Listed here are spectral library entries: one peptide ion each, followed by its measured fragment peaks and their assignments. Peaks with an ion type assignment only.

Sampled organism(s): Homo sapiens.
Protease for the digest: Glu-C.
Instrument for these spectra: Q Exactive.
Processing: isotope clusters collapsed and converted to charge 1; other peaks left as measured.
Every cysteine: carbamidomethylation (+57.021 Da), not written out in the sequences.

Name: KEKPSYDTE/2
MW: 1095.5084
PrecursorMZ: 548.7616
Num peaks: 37
84.045 16 imm E-H2O
84.081 100 imm K-NH3
101.108 5 a1
102.055 18 imm E
130.050 16 y1-H2O
136.076 35 imm Y
148.060 69 y1
185.092 6 internal PS
189.087 8 internal DT-CO
217.082 12 internal DT
231.097 12 y2-H2O
240.134 35 b2-H2O
241.118 6 b2-NH3
249.108 62 y2
258.145 9 b2
279.098 5 internal YD
330.144 4 internal PSY-H2O
346.124 8 y3-H2O
348.155 6 internal PSY
386.239 11 b3
463.182 23 internal PSYD
466.229 5 b8-H2O(2+)
509.186 4 y4-H2O
539.753 6 parent-H2O(2+)
693.270 7 y6-H2O
711.283 18 y6
733.390 7 b6
821.366 4 y7-H2O
831.388 16 b7-NH3
839.378 8 y7
848.415 33 b7
921.469 7 a8
932.440 9 b8-NH3
949.460 8 b8
950.408 4 y8-H2O
968.424 6 y8
1096.515 22 parent
Estimated probability: 99%

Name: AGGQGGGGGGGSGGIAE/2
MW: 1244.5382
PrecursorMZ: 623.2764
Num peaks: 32
86.097 94 imm L/I
101.071 3 a2
102.055 9 imm E
129.066 4 b2
130.050 13 y1-H2O
143.118 5 internal GI-CO
148.060 100 y1
157.133 2 internal IA-CO
171.113 2 internal GI
185.128 4 internal IA
186.087 8 b3
201.087 12 y2-H2O
219.098 97 y2
228.134 3 internal GGI
243.109 6 internal GGQ
297.117 3 b4-NH3
300.130 2 internal GGQG
314.146 7 b4
354.138 4 b5-NH3
467.200 2 b7-H2O
524.221 2 b8-H2O
581.241 2 b9-H2O
638.264 3 b10-H2O
713.296 3 b11
782.318 12 b12-H2O
800.330 2 b12
839.338 19 b13-H2O
857.353 2 b13
896.359 37 b14-H2O
914.371 28 b14
1009.444 5 b15-H2O
1027.454 4 b15
Estimated probability: 99%

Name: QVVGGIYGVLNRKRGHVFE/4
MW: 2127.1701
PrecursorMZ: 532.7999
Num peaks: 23
148.060 18 y1
185.165 16 internal VL-CO
200.139 12 a2
210.123 7 b2-H2O
213.160 9 internal VL
228.134 7 b2
295.128 11 y2
299.207 3 a3
423.235 18 b5-H2O
536.319 10 b6-H2O
1255.701 8 y10
1354.771 10 y11
1394.769 9 y12-NH3
1411.790 92 y12
1557.833 11 y13-NH3
1574.853 100 y13
1687.938 6 y14
1716.976 5 b16-H2O
1744.960 13 y15
1784.956 3 y16-NH3
1801.980 51 y16
1816.043 6 b17-H2O
1963.110 4 b18-H2O
Estimated probability: 99%

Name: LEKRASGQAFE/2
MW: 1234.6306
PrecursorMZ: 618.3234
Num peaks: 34
86.097 42 imm L/I
101.071 7 imm Q
102.055 11 imm E
120.081 100 imm F
130.050 7 y1-H2O
148.060 43 y1
186.087 5 internal GQ
191.118 23 internal AF-CO
215.139 27 a2
219.113 18 internal AF
243.134 18 b2
257.125 3 internal GQA
277.118 5 y2-H2O
295.129 65 y2
366.165 3 y3
462.256 10 b9-H2O(2+)
527.327 5 b4
535.789 4 b10-H2O(2+)
598.369 3 b5
609.316 3 parent-H2O(2+)
685.400 4 b6
742.419 5 b7
842.482 7 a8
853.451 7 b8-NH3
865.413 3 y8
870.479 42 b8
913.521 67 a9
924.491 23 b9-NH3
941.516 89 b9
993.510 14 y9
1060.589 63 a10
1071.557 10 b10-NH3
1088.584 25 b10
1235.630 40 parent
Estimated probability: 99%